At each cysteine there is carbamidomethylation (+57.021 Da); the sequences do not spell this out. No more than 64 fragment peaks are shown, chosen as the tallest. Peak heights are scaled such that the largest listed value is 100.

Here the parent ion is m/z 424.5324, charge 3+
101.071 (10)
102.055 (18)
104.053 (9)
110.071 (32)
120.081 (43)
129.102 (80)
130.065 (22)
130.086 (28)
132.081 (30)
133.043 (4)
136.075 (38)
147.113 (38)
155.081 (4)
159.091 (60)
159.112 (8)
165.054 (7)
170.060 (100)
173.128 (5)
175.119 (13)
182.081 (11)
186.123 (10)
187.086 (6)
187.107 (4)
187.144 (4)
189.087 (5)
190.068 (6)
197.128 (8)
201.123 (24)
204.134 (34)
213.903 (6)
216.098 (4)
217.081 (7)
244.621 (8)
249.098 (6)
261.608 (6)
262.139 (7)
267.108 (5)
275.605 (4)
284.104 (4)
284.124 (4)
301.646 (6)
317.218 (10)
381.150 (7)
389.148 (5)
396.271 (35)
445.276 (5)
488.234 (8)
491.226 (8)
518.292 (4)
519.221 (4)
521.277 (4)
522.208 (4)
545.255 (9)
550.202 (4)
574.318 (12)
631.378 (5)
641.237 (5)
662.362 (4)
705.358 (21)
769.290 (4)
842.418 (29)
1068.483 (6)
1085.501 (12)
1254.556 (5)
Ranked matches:
#1 WNEHMEQLGK - 0.99
Source protein: MGC68522 protein (XB5857568.L, Q6PBB8)
Location: 118-127
Species: Xenopus laevis
Matched peaks:
imm. Q	101.071
imm. E	102.055
imm. M	104.053
imm. H	110.071
y(1)-H2O	129.102
y(1)-NH3	130.086
y(1)	147.113
imm. W	159.091
y(3)++	159.112
y(2)-H2O	186.123
y(2)-NH3	187.107
y(2)	204.134
b(4)-NH3++	275.605
b(2)-NH3	284.104
y(3)	317.218
int(NEH)	381.150
int(MEQ)	389.148
y(4)	445.276
b(4)-NH3	550.202
y(5)	574.318
y(6)	705.358
y(7)	842.418
y(9)-NH3	1068.483
y(9)	1085.501

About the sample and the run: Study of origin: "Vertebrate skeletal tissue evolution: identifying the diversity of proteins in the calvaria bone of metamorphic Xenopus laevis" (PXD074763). The sample was prepared from Xenopus laevis. Recorded for this sample: material: calvaria bone (frontoparietal); time: stage NF60 (metamorphic tadpole). The enzyme used for digestion was trypsin. The peptides were measured on Q Exactive HF-X. Where isotope peaks gave a fragment's charge, it was converted to its singly charged m/z.